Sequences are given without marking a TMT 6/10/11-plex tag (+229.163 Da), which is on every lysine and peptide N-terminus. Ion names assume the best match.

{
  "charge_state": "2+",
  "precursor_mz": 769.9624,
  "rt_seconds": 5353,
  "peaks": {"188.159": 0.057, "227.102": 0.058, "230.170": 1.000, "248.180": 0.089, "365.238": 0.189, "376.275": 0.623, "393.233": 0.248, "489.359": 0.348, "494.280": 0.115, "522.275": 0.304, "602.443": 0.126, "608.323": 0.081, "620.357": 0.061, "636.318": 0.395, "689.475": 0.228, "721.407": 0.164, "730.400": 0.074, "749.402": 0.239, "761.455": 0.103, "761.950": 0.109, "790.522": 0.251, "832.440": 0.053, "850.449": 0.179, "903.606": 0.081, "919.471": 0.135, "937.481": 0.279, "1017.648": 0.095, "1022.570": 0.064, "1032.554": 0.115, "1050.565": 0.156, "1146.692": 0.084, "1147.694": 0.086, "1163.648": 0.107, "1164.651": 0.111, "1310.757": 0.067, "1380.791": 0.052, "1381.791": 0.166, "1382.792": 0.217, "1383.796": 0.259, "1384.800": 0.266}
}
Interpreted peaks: cleaved tag at 230.17, a1 at 365.24, y1 at 376.28, b1 at 393.23, y2 at 489.36, a2 at 494.28, b2 at 522.28, y3 at 602.44, a3 at 608.32, b3 at 636.32, y4 at 689.48, a4 at 721.41, b4 at 749.40, prec-NH3 2+ at 761.46, prec-NH3 2+ M+1 at 761.95, y5 at 790.52, b5-H2O at 832.44, b5 at 850.45, y6 at 903.61, b6-H2O at 919.47, b6 at 937.48, y7 at 1017.65, a7 at 1022.57, b7-H2O at 1032.55, b7 at 1050.57, y8 at 1146.69, y8 M+1 at 1147.69, b8 at 1163.65, b8 M+1 at 1164.65
Peptide candidates:
* YENLTSIIK, probability 99%
Modifications: only the fixed ones
Precursor error: -1.2 ppm
Explained intensity: 82%
Bonds covered: 8 of 8
Source protein: Eukaryotic translation initiation factor 3 subunit C (eIF3c, A1ZAX1)
Location: 52-60
Species: Drosophila melanogaster
Observed mass: 1537.910 Da

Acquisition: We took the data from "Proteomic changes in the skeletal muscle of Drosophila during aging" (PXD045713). The sample analysed here came from Drosophila melanogaster. Recorded for this sample: run type: fraction series; strain: w1118; material: thorax (skeletal muscle), male; mixed conditions: age 1 week and 8 weeks; fraction: 1. Digestion was done with trypsin. The instrument was Orbitrap Fusion, and the fragmentation method was HCD.